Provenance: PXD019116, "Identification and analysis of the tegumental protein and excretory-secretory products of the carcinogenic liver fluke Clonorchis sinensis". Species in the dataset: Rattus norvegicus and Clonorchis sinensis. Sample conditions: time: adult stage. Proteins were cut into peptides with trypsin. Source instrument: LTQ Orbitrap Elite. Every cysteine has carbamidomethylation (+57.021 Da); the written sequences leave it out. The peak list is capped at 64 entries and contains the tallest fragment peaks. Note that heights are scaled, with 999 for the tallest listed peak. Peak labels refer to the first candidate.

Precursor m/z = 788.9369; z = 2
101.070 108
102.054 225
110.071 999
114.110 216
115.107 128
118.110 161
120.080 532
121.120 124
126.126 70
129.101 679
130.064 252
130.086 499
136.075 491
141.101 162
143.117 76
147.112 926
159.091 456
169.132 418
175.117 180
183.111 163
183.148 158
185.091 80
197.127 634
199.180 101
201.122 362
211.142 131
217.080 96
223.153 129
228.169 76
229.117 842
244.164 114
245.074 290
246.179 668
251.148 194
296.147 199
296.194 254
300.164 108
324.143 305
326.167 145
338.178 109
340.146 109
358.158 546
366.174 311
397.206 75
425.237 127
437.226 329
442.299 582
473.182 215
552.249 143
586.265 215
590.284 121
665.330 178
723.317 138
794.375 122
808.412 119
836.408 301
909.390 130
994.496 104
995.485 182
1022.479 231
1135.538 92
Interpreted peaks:
147.11  y_1
246.18  y_2
442.30  y_4
229.12  b_2
358.16  b_3
586.27  b_5
836.41  b_7
1022.48  b_8
129.10  y_1-H2O
130.09  y_1-NH3
228.17  y_2-H2O
340.15  b_3-H2O
201.12  a_2
808.41  a_7
994.50  a_8
169.13  PV-CO internal
183.15  IP-CO internal
197.13  PV internal
211.14  IP internal
217.08  DE-CO internal
223.15  LH-CO internal
245.07  DE internal
251.15  LH internal
296.15  HW-CO internal
296.19  PVV internal
324.14  HW internal
366.17  DLH internal
437.23  LHW internal
473.18  DELD internal
552.25  DLHW internal
102.05  immonium E
110.07  immonium H
159.09  immonium W
Putative IDs: {"LDELDLHWIPVVK": "99%"}
PTMs: none; Backbone bonds with an ion: 8 of 12; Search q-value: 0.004; Precursor neutral mass: 1575.859 Da; Residues the ladder does not order: L1-D2, L4-D5, L6-H7, P10-V11